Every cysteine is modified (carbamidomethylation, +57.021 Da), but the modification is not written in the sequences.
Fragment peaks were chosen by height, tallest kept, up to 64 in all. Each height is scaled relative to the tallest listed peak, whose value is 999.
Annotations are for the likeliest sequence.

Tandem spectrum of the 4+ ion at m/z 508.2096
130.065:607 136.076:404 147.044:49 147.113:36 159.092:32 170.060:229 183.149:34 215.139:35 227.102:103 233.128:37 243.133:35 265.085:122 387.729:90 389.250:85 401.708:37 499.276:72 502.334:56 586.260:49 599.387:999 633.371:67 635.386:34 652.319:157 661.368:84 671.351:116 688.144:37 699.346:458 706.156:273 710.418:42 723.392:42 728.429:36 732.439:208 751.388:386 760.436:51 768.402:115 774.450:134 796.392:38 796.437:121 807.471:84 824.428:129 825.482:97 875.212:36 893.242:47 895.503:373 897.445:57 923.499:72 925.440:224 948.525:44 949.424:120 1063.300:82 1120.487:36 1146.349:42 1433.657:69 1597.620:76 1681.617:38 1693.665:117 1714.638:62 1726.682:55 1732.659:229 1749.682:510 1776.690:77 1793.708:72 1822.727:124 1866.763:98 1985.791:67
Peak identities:
* 136.076 = Y immonium
* 147.113 = y1
* 159.092 = W immonium
* 233.128 = a2
* 688.144 = y5-H2O
* 706.156 = y5
* 875.212 = y6-NH3
* 895.503 = a8
* 923.499 = b8
* 1866.763 = y15
Candidate sequences:
1. YPIEHGIITNWDDM(+15.99)EK plus an iron(III) ion in place of three protons (+52.911 Da), site not determined (prob. 25%)
Neutral mass: 2028.809 Da

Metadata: Sample from Mus musculus. The proteins were cleaved with trypsin. Analysis was carried out on Orbitrap Fusion Lumos. Peaks come from MaxQuant's processed lists, in which most multiply charged fragments are given as 1+.